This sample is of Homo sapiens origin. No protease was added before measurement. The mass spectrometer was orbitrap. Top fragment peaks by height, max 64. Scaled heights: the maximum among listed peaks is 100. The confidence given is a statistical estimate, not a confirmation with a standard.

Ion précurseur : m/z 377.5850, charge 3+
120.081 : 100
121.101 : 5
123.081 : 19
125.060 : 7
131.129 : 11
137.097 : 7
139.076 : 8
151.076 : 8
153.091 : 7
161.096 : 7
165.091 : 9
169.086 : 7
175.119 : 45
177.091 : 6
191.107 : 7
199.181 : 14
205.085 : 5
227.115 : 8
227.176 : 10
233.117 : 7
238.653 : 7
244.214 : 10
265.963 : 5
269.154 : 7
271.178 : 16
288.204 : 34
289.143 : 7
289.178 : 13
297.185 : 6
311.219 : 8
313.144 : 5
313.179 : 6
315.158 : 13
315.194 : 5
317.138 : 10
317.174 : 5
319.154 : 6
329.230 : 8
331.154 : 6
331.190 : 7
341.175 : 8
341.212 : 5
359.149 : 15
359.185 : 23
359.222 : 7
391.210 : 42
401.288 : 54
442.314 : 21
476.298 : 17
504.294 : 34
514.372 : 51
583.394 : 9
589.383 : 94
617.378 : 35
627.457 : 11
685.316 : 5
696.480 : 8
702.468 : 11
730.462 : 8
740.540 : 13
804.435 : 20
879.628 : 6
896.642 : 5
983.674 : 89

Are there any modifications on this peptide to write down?
No, nothing to report.

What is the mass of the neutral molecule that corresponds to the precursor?
Taking the proton mass 1.00728 off the m/z and then multiplying by 3 gives 1129.733 Da.

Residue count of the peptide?
It contains 9 residues.

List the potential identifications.
FSRLILILR (99%)

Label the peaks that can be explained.
imm. F (120.08), y1 (175.12), LI-CO internal (199.18), LI internal (227.18), y2-NH3 (271.18), y2 (288.20), b3 (391.21), y3 (401.29), a4 (476.30), b4 (504.29), y4 (514.37), a5 (589.38), b5 (617.38), y5 (627.46), a6 (702.47), b6 (730.46), y6 (740.54), y7 (896.64), y8 (983.67)

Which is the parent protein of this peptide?
Pre-mRNA-processing-splicing factor 8 (PRPF8, Q6P2Q9), residues 1933 to 1941.

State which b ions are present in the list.
b3, b4, b5 and b6.

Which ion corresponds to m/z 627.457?
Peak m/z 627.457 -> y5: the last 5 residues (ILILR), charge 1+.